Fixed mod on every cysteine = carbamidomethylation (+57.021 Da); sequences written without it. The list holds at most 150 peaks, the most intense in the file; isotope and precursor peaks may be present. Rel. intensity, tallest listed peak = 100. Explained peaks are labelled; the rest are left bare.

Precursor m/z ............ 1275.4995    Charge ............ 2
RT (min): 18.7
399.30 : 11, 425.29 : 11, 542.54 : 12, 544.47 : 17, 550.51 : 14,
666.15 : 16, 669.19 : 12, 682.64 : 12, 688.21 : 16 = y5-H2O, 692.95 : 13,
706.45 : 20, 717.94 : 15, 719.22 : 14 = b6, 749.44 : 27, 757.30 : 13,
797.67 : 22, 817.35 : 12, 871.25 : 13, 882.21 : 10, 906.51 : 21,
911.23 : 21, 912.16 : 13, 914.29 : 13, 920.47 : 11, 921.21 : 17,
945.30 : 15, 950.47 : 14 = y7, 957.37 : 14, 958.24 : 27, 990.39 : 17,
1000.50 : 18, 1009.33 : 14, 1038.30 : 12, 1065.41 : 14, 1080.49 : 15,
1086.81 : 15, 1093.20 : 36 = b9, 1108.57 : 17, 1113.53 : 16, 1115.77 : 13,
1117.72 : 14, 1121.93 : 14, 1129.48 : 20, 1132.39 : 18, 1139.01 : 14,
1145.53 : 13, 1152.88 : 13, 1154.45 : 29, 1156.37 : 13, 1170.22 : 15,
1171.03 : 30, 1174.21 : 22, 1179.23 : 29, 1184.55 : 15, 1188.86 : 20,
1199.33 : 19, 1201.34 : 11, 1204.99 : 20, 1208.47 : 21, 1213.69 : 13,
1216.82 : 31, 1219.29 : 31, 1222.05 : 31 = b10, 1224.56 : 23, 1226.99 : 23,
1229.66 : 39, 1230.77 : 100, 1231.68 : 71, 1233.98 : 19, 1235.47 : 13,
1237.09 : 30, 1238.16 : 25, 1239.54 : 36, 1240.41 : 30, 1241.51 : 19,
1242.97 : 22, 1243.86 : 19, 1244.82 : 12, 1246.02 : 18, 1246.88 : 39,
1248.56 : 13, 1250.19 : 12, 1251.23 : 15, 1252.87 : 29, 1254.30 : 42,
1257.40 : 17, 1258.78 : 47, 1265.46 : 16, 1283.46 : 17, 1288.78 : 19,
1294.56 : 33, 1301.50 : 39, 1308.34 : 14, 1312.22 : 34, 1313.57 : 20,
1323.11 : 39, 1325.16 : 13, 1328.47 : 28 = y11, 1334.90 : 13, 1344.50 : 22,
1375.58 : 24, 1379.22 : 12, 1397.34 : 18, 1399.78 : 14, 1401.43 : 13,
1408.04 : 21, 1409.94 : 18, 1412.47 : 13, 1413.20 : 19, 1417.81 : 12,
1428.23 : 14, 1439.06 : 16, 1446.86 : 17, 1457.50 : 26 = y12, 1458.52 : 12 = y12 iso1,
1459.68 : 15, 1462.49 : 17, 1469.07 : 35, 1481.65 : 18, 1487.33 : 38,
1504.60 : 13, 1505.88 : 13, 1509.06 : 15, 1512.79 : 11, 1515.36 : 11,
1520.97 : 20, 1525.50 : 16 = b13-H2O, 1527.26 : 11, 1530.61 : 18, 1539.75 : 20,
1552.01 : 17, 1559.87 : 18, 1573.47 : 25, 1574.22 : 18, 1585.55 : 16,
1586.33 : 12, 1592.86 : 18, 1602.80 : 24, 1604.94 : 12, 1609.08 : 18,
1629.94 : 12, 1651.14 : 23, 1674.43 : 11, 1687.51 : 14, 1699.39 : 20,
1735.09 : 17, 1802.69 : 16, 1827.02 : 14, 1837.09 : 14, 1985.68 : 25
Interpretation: CVNGQCVCDEGYTGEDCSQRR
Reliability: strong, 90%
Not ruled out: -
Modifications: only the fixed ones
Chemical formula: C96H152N34O40S4
Theoretical neutral mass: 2548.9788 Da
Precursor mass error: +2.2 ppm
Matched intensity: 6%
Cleavages seen: 4 of 20
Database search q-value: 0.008
Protein match: Tenascin (Tnc, Q80YX1)
Protein positions: 418-438
Species: Mus musculus
Order not shown by the fragments: C1-C6, V7-D9, G11-G14, E15-R21

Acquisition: Biological source: Mus musculus. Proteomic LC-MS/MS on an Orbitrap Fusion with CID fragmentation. Experimental condition: material: pulmonary artery smooth muscle cells; genotype: BMPR2 mutant, PERK conditional knockout; treatment: hypoxia. Cleavage enzyme: trypsin. Instrument | Orbitrap Fusion ETD. Fragment m/z values are accurate only to about 0.5.